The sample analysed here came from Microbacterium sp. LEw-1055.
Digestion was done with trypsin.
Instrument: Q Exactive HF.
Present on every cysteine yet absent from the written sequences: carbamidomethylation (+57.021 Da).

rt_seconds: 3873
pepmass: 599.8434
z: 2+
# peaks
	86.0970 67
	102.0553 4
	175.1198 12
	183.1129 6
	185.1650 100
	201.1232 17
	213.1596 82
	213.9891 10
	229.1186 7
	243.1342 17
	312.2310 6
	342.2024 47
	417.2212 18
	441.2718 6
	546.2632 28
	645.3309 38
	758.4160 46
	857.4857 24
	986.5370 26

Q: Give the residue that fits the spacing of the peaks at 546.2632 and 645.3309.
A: Difference 99.0677, in line with valine (V) (residue mass 99.0684).

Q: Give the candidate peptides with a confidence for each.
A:
#1 VLEVLVEQNR (99%)

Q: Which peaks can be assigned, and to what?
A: immonium L/I 86.0970; immonium E 102.0553; y1 175.1198; a2 185.1650; int(EV-CO) 201.1232; b2 213.1596; int(EV) 229.1186; int(LE) 243.1342; int(VLV) 312.2310; b3 342.2024; y3 417.2212; b4 441.2718; y4 546.2632; y5 645.3309; y6 758.4160; y7 857.4857; y8 986.5370

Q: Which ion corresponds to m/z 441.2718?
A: m/z 441.2718 corresponds to b4, i.e. the first 4 residues (VLEV), charge 1+.

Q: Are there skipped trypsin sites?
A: No missed cleavages.